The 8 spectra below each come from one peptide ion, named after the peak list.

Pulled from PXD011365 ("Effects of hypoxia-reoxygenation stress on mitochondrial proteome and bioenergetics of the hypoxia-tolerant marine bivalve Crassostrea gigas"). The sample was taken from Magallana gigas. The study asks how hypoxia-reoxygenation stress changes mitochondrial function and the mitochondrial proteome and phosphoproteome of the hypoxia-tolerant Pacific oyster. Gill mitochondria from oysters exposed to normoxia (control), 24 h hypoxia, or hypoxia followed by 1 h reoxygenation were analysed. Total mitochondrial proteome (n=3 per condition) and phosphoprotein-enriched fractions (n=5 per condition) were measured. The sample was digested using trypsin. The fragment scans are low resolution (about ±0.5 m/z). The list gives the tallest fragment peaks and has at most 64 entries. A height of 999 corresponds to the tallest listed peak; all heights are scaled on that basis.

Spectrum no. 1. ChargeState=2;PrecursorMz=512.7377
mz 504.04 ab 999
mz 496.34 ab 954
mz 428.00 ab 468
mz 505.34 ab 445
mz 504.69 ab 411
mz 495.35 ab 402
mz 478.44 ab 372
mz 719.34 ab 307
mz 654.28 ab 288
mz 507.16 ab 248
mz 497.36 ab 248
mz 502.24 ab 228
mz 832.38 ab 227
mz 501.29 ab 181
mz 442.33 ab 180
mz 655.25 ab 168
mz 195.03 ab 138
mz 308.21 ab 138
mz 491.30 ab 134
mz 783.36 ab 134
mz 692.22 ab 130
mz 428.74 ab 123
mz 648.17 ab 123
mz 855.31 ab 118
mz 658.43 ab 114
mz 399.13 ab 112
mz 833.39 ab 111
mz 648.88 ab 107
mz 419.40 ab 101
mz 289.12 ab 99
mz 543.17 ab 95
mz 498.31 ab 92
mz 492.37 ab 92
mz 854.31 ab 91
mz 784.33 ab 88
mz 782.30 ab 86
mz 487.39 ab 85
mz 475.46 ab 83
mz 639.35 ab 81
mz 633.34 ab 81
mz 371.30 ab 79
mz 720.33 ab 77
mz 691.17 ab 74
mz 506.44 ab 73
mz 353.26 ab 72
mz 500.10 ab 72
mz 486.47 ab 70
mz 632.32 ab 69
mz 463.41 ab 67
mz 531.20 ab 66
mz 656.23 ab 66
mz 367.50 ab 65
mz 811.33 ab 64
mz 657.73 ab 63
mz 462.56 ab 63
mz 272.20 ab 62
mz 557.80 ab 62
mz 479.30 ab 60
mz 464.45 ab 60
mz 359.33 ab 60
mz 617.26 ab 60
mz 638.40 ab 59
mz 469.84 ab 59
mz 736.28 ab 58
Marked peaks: 289.12: y2, 491.30: y4, 654.28: y5, 371.30: b4, 353.26: b4-18, 832.38: b8-18, 504.04: prec-18(2+), 504.69: prec-17(2+), 833.39: b8-18 iso1
Top hit: SPSVYSDNR [95%]

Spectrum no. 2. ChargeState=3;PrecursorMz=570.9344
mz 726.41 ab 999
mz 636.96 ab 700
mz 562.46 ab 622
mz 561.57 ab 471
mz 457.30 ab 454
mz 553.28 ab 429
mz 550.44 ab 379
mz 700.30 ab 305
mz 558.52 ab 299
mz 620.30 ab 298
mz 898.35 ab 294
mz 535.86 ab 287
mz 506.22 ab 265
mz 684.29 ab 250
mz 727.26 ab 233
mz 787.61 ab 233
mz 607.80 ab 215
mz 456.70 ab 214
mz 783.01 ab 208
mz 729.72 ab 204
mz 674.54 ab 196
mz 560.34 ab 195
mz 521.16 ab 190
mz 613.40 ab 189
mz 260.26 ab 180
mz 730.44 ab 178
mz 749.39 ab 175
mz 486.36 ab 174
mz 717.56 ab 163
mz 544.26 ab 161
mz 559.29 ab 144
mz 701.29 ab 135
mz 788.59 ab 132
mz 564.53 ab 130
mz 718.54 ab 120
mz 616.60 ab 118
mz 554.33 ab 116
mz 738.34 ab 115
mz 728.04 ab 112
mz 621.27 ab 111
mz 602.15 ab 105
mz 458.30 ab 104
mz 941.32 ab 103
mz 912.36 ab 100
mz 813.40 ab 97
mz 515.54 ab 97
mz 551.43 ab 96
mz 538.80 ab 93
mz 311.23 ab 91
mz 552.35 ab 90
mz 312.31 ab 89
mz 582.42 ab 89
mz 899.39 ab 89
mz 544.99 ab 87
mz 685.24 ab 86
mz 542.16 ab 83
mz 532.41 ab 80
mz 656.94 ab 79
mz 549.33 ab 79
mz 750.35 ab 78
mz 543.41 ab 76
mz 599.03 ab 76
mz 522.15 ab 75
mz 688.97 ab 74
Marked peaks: 260.26: y2, 486.36: y4, 738.34: y6, 898.35: y7, 506.22: y8(2+), 636.96: y10(2+), 787.61: y13(2+), 553.28: b5, 700.30: b6, 813.40: b7, 544.99: b9(2+), 613.40: b10(2+), 726.41: b12(2+), 783.01: b13(2+), 554.33: b5 iso1, 701.29: b6 iso1, 899.39: y7 iso1
Top hit: HDSVNFIC[Carbamidomethyl]DHPEIK [99%]

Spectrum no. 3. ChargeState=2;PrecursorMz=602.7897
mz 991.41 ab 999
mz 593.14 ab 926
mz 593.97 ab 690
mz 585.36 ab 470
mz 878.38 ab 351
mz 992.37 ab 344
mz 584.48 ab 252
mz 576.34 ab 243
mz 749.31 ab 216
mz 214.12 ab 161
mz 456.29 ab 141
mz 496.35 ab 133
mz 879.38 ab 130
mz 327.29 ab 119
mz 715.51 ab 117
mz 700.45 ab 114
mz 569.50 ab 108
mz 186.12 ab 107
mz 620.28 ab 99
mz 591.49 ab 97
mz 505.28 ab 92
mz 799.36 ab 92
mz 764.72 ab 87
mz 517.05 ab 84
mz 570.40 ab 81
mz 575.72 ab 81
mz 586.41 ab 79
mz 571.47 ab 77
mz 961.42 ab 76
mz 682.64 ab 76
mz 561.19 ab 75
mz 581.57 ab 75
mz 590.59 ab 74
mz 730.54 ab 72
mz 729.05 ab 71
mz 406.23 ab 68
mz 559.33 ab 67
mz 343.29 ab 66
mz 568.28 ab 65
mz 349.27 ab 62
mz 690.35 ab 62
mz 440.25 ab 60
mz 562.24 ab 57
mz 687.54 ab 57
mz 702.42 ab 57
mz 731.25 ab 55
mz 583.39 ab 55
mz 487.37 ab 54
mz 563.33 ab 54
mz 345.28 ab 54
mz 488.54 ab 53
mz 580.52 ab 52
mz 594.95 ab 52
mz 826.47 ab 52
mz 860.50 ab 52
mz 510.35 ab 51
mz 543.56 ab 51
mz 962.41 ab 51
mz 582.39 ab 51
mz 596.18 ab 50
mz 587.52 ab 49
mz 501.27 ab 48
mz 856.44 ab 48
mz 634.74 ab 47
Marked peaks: 349.27: y3, 406.23: y4, 505.28: y5, 620.28: y6, 749.31: y7, 878.38: y8, 991.41: y9, 496.35: y9(2+), 214.12: b2, 327.29: b3, 456.29: b4, 585.36: b5, 700.45: b6, 799.36: b7, 856.44: b8, 731.25: y7-18, 568.28: b5-17, 186.12: a2, 586.41: b5 iso1, 879.38: y8 iso1, 992.37: y9 iso1
Top hit: NVLEEDVGDSK [99%]

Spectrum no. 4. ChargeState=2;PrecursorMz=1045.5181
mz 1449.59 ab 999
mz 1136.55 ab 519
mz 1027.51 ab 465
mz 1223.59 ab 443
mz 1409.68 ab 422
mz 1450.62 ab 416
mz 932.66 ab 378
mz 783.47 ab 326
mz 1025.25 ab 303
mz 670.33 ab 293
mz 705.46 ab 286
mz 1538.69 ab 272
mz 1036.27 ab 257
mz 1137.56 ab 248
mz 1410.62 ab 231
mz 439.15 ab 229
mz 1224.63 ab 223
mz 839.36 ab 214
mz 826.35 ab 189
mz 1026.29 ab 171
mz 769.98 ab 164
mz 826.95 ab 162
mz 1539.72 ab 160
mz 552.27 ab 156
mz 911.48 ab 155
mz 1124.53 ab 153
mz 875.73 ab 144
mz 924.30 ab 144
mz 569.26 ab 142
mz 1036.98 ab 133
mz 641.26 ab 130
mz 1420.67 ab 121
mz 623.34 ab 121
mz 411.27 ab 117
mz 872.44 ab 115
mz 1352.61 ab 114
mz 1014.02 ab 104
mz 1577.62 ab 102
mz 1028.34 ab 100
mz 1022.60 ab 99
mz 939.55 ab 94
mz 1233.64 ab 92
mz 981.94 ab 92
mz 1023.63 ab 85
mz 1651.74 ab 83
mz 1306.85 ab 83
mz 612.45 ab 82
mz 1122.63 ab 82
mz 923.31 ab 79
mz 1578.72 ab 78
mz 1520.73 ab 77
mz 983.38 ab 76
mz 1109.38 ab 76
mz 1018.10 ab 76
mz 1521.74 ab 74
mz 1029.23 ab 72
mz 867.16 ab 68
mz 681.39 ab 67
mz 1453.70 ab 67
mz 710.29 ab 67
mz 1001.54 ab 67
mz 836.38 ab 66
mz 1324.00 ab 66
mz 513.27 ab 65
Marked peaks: 839.36: y6, 1025.25: y8, 1124.53: y9, 1352.61: y11, 1449.59: y12, 1577.62: y13, 875.73: y15(2+), 939.55: y16(2+), 513.27: b5, 641.26: b6, 623.34: b6-18, 836.38: b8-17, 1233.64: b12-18, 1036.27: prec-18(2+), 1026.29: y8 iso1, 1450.62: y12 iso1, 1578.72: y13 iso1
Top hit: VIQATQPDIVSVELC[Carbamidomethyl]M[Oxidation]DR [99%]

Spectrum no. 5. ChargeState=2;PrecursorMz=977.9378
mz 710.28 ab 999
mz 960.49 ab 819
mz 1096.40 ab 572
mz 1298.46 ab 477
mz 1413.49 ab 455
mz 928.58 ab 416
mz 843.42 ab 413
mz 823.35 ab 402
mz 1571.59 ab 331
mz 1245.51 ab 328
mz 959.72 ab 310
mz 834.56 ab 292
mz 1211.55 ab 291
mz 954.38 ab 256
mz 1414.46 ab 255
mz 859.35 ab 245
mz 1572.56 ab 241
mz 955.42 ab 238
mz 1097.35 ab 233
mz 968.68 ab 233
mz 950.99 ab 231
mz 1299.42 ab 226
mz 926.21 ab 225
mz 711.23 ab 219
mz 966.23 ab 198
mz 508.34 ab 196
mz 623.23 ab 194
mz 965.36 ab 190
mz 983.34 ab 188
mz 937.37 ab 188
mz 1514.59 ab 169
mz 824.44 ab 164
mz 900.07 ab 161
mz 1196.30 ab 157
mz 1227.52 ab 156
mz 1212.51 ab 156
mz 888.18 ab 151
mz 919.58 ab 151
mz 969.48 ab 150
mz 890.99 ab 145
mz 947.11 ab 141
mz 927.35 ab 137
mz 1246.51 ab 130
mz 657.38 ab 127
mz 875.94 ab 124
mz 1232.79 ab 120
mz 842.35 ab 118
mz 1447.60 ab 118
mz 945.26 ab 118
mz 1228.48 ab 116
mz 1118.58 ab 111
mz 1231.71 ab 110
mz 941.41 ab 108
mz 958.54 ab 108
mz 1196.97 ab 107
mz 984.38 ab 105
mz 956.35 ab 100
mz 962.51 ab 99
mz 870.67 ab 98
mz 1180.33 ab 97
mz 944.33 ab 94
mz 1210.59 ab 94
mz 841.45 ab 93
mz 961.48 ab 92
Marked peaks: 623.23: y5, 710.28: y6, 823.35: y7, 983.34: y8, 1096.40: y9, 1211.55: y10, 1298.46: y11, 1413.49: y12, 1514.59: y13, 1571.59: y14, 843.42: y15(2+), 900.07: y16(2+), 928.58: y17(2+), 657.38: b7, 859.35: b9, 1245.51: b12, 1447.60: b14, 965.36: y8-18, 842.35: b9-17, 954.38: b10-18, 1227.52: b12-18, 711.23: y6 iso1, 824.44: y7 iso1, 984.38: y8 iso1, 1097.35: y9 iso1, 1212.51: y10 iso1, 1246.51: b12 iso1, 1299.42: y11 iso1, 1414.46: y12 iso1, 1572.56: y14 iso1
Top hit: VGINGTDSDIC[Carbamidomethyl]ISDEMTK [99%]

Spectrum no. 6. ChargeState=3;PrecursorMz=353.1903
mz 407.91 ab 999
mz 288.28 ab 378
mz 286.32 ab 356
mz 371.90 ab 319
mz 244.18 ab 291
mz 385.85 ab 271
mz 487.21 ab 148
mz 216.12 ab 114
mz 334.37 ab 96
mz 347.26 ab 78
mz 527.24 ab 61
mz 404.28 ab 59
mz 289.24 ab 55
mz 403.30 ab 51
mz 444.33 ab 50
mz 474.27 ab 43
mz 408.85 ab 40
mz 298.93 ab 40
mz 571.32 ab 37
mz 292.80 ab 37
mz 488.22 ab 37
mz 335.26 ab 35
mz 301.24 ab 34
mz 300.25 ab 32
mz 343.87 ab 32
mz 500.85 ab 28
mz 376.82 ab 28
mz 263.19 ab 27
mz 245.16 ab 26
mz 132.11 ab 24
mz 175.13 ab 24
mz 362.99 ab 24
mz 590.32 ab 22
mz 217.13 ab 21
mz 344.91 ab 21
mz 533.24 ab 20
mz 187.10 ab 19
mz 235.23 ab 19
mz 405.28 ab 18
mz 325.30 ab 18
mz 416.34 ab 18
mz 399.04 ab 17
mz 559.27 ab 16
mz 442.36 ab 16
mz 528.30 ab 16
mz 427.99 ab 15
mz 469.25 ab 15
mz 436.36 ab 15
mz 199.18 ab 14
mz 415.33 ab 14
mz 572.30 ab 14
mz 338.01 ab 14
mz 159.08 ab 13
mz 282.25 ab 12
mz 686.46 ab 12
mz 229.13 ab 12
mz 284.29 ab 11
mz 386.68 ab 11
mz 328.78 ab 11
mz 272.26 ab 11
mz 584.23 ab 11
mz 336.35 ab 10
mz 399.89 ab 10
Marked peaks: 175.13: y1, 288.28: y2, 474.27: y3, 571.32: y4, 286.32: y4(2+), 343.87: y5(2+), 407.91: y6(2+), 500.85: y7(2+), 334.37: y7(3+), 487.21: b4, 292.80: b5(2+), 385.85: b6(2+), 216.12: a2, 244.18: b2 or b4(2+), 488.22: b4 iso1, 572.30: y4 iso1
Top hit: GWKDPWIR [99%]

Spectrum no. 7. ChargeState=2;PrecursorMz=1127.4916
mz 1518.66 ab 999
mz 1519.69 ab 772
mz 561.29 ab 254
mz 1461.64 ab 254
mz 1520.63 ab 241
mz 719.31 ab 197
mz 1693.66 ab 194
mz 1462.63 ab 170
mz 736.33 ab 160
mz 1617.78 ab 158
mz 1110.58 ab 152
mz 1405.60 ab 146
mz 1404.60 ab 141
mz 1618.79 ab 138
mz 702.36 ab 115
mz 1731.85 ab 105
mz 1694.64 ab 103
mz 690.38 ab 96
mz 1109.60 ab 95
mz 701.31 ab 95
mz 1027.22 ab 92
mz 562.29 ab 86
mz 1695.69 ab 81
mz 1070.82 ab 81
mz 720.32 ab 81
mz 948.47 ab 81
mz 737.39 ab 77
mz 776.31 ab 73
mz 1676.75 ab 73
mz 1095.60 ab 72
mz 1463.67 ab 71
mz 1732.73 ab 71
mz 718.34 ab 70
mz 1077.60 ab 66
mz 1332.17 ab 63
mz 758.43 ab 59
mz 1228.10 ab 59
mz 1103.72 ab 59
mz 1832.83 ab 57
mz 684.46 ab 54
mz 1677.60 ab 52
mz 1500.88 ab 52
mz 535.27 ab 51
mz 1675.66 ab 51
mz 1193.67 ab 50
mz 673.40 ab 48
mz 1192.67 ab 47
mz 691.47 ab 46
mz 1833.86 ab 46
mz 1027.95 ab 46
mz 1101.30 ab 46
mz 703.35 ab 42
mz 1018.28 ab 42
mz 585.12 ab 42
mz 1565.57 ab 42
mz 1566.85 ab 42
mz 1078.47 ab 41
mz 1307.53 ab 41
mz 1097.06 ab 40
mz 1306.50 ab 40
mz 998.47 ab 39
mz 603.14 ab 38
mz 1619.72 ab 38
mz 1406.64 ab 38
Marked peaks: 561.29: y5, 690.38: y6, 948.47: y8, 1077.60: y9, 1192.67: y10, 1307.53: y11, 1404.60: y12, 1461.64: y13, 1518.66: y14, 1617.78: y15, 1731.85: y16, 1832.83: y17, 998.47: y18(2+), 1027.22: y19(2+), 1070.82: y20(2+), 736.33: b7, 1306.50: b13, 1693.66: b16, 673.40: y6-17, 718.34: b7-18, 719.31: b7-17, 776.31: b8-17, 1675.66: b16-18, 1676.75: b16-17, 562.29: y5 iso1, 691.47: y6 iso1, 720.32: b7-17 iso1, 737.39: b7 iso1, 1078.47: y9 iso1, 1405.60: y12 iso1, 1462.63: y13 iso1, 1519.69: y14 iso1, 1618.79: y15 iso1, 1677.60: b16-17 iso1, 1694.64: b16 iso1, 1732.73: y16 iso1, 1833.86: y17 iso1
Top hit: NSGYTNVGGPDDEEEEPFLGK [99%]

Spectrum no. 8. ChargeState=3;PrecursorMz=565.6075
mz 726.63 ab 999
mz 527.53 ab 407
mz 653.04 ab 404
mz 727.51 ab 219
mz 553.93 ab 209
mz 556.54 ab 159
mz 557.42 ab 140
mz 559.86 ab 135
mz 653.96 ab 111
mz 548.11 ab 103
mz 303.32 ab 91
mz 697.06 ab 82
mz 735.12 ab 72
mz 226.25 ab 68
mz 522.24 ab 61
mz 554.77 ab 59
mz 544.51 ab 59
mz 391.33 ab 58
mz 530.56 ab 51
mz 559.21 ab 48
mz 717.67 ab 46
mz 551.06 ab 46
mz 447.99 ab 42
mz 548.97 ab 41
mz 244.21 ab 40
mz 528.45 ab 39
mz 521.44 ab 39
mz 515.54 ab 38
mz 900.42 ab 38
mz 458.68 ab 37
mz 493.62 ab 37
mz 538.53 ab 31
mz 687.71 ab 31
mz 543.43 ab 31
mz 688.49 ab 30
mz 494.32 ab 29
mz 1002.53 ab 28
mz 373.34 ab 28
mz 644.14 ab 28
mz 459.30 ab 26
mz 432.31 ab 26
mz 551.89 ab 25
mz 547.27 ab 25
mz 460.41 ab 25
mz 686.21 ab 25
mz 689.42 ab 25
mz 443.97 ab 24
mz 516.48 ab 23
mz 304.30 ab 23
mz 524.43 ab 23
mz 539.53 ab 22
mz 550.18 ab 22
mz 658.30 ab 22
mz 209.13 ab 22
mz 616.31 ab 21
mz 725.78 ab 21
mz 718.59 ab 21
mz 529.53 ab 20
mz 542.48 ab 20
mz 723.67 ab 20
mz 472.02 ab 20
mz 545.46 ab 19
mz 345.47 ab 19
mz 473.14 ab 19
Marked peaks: 303.32: y2, 432.31: y3, 524.43: y8(2+), 653.04: y10(2+), 726.63: y11(2+), 527.53: y12(3+), 244.21: b2, 391.33: b3, 697.06: b11(2+), 226.25: b2-18
Top hit: DKFWAQTEKEEQR [99%]